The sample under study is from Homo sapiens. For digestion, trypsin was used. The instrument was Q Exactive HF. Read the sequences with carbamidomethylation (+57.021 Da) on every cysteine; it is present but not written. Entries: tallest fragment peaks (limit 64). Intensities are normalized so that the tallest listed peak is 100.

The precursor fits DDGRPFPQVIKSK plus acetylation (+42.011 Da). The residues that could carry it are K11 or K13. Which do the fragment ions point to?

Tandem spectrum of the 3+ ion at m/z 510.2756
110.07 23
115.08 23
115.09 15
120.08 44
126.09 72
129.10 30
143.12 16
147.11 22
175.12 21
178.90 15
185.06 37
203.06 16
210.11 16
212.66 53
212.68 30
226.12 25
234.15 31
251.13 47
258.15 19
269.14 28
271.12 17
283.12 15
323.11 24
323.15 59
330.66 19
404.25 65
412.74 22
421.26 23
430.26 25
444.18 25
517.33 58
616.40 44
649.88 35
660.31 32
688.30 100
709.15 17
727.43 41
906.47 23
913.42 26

The modification lies on K11, hence DDGRPFPQVIK[Acetyl]SK. A fit to y(1) at 147.11 and y(2) at 234.15 is obtained with K11 and not with K13.

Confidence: almost certain
Fragment annotation: 688.30 b(6), 126.09 immonium K(ac)-NH3, 404.25 y(3), 517.33 y(4), 120.08 immonium F, 616.40 y(5), 727.43 y(6)-NH3, 649.88 y(11)²⁺, 660.31 a(6), 234.15 y(2), 129.10 y(1)-H2O, 913.42 b(8), 226.12 internal PQ, 444.18 b(4), 421.26 y(7)²⁺, 412.74 y(7)-NH3²⁺, 147.11 y(1), 258.15 internal K[Acetyl]S, 271.12 b(5)²⁺, 143.12 immonium K(ac), 203.06 a(2)